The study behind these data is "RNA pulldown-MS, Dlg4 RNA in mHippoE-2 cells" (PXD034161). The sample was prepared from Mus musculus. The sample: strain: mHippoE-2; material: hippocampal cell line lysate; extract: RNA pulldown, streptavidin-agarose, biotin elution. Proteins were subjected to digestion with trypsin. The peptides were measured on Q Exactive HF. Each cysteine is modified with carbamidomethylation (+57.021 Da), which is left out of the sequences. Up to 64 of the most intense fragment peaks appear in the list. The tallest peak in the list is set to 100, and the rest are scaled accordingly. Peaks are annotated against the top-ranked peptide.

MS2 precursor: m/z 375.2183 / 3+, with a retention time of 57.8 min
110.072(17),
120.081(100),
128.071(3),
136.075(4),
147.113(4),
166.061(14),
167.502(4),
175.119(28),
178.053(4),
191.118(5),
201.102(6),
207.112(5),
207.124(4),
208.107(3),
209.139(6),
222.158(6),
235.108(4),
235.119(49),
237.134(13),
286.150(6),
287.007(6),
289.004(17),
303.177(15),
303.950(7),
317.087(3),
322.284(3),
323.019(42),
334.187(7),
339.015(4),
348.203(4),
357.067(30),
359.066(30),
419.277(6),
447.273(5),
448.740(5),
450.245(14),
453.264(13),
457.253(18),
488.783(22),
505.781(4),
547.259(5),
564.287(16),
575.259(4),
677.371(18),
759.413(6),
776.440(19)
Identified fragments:
mz,ion
175.119,y1
303.177,y2
450.245,y3
564.287,y4
677.371,y5
776.440,y6
457.253,y7++
505.781,y8++
348.203,b3
447.273,b4
286.150,y2-NH3
547.259,y4-NH3
759.413,y6-NH3
448.740,y7-NH3++
419.277,a4
207.124,int(PH-CO)
209.139,int(HV-CO)
235.119,int(PH)
237.134,int(HV)
334.187,int(PHV)
110.072,Imm-H
120.081,Imm-F
Potential peptides:
  LPHVLNFQR [0.99]
Mods: none | Molecular formula: C52H82N16O12 | Mass error: +2.9 ppm | Intensity explained: 60% | Bond coverage: 8 of 8 | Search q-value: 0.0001 | Protein: Cingulin-like protein 1 (Cgnl1, Q6AW69) | Species: Mus musculus | Measured neutral mass: 1122.633 Da